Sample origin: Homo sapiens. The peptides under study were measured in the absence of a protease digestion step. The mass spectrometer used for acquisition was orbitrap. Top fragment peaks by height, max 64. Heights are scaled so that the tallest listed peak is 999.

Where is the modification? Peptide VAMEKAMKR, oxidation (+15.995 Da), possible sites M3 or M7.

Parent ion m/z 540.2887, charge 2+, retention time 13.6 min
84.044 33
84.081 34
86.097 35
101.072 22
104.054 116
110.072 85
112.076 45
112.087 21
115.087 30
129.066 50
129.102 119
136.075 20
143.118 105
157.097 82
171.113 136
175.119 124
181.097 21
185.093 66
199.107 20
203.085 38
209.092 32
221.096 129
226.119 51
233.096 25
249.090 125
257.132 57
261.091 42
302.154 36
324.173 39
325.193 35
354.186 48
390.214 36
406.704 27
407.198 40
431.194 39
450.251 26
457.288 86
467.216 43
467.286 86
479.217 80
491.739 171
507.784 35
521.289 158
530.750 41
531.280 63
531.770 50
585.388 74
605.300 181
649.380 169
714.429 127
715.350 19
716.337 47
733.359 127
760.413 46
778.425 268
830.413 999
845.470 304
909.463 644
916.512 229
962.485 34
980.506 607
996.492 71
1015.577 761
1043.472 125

M7 carries the modification: VAMEKAM[Oxidation]KR. For y4 at 521.289, y5 at 649.380 and y6 at 778.425, M7 gives a match and placement on M3 gives none.

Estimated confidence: 0.99
Assignments: 84.044 is imm E-H2O, 84.081 is imm K-NH3, 104.054 is imm M, 112.087 is imm R-NH3, 143.118 is a2, 171.113 is b2, 175.119 is y1, 302.154 is b3, 325.193 is y5++, 431.194 is b4, 450.251 is y3, 457.288 is y4-CH4SO, 521.289 is y4, 531.280 is prec-H2O++, 531.770 is prec-NH3++, 649.380 is y5, 714.429 is y6-CH4SO, 760.413 is y6-H2O, 778.425 is y6, 845.470 is y7-CH4SO, 909.463 is y7, 962.485 is y8-H2O, 980.506 is y8